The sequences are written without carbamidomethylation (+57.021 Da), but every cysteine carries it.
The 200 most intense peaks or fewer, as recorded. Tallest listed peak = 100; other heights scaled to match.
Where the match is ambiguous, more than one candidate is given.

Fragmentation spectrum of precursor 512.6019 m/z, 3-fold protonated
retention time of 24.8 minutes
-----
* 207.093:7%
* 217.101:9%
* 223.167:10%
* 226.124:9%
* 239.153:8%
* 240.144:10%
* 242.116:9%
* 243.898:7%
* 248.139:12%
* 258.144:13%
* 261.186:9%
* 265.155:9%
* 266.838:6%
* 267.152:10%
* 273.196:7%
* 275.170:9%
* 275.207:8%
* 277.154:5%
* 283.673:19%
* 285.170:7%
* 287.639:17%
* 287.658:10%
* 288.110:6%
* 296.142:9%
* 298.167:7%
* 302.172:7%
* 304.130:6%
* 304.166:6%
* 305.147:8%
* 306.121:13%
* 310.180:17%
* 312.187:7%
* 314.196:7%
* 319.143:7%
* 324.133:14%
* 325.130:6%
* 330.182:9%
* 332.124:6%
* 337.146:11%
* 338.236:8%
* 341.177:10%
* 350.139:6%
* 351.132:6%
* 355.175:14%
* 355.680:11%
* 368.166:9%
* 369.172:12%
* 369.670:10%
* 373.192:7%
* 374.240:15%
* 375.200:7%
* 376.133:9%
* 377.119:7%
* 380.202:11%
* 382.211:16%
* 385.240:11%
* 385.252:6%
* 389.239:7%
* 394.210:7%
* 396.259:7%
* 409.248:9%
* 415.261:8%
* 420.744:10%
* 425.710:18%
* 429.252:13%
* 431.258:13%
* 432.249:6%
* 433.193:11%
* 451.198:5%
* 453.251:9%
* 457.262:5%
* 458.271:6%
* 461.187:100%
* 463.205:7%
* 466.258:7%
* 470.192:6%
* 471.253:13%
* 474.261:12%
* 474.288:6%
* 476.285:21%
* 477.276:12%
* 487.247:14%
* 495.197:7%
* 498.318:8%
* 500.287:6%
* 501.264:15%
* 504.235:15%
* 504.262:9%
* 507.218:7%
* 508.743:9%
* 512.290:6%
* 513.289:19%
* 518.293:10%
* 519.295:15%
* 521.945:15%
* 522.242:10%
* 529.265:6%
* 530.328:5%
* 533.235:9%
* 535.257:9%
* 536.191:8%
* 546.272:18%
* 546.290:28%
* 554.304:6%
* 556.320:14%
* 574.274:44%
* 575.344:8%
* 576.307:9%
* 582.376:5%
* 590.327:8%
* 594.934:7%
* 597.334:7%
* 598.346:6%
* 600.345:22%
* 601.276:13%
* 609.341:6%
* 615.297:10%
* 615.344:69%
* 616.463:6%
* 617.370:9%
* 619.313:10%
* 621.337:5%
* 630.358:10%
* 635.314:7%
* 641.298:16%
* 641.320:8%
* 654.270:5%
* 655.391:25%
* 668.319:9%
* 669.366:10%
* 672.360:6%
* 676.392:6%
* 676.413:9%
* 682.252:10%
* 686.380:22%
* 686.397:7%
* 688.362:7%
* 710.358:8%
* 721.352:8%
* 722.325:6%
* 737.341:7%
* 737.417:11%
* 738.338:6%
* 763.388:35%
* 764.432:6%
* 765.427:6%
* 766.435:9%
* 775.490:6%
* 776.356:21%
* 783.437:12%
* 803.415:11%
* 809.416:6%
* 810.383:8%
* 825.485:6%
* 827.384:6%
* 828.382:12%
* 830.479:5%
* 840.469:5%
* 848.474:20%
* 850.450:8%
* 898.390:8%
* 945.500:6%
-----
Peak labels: 461.19 b(4) | 615.34 y(6) | 574.27 b(5) | 686.38 y(7) | 425.71 b(7) 2+ | 546.27 a(5) | 287.64 b(5) 2+ | 501.26 y(5)-NH3 | 374.24 y(3) | 324.13 b(3) | 258.14 y(2)-NH3 | 431.26 y(4) | 306.12 b(3)-H2O | 369.17 b(6) 2+ | 433.19 a(4) | 518.29 y(5) | 669.37 y(7)-NH3 | 275.17 y(2) | 737.34 b(6) | 597.33 y(6)-H2O | 945.50 y(9)-NH3 | 500.29 y(5)-H2O
Peptide call: HGEHIYIAPSGVQK (firm)
Formula: C69H106N20O20 | Monoisotopic mass: 1534.7892 Da | Error: -3.5 ppm | Share of listed intensity explained: 26% | Bonds covered: 10 of 13 | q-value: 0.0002 | Measured neutral mass: 1534.784 Da

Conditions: The sample: extract: PBS wash with protease inhibitors. The peptides come from proteins digested with trypsin. Instrument | timsTOF Pro.